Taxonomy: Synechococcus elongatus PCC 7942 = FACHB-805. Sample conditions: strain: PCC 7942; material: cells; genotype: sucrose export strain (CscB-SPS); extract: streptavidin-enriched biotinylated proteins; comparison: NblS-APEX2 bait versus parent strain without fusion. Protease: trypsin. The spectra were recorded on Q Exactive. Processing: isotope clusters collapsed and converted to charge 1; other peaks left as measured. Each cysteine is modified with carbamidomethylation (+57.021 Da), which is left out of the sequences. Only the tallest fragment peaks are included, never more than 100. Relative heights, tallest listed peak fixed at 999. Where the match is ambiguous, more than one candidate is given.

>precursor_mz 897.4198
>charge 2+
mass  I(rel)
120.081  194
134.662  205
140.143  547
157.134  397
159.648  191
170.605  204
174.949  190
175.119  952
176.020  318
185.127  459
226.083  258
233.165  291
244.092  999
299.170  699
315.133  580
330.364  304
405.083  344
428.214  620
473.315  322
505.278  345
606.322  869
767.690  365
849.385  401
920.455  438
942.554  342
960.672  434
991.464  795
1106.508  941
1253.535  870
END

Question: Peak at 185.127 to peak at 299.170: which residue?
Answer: The gap equals 114.043 and corresponds to asparagine (N), which has a residue mass of 114.043.

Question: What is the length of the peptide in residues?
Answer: 17 residues in total.

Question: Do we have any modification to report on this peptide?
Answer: Yep: oxidation on M6.

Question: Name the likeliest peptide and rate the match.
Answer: LANELM[Oxidation]DAANETGSSVR
Reliability: 99%

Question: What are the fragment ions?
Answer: [(157.13, "a2"), (175.12, "y1"), (185.13, "b2"), (226.08, "int. NE-18"), (244.09, "int. NE"), (299.17, "b3"), (428.21, "b4"), (505.28, "y5"), (606.32, "y6"), (920.46, "y9"), (991.46, "y10"), (1106.51, "y11"), (1253.54, "y12")]

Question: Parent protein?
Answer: Small ribosomal subunit protein uS7 (rpsG, Q31PV3), residues 120 to 136.

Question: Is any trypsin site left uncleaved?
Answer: None were missed.

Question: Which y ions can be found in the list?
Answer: y1, y5, y6, y9, y10, y11 and y12.

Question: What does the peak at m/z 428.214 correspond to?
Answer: Identity of m/z 428.214: b4 - the first 4 residues (LANE), charge 1+.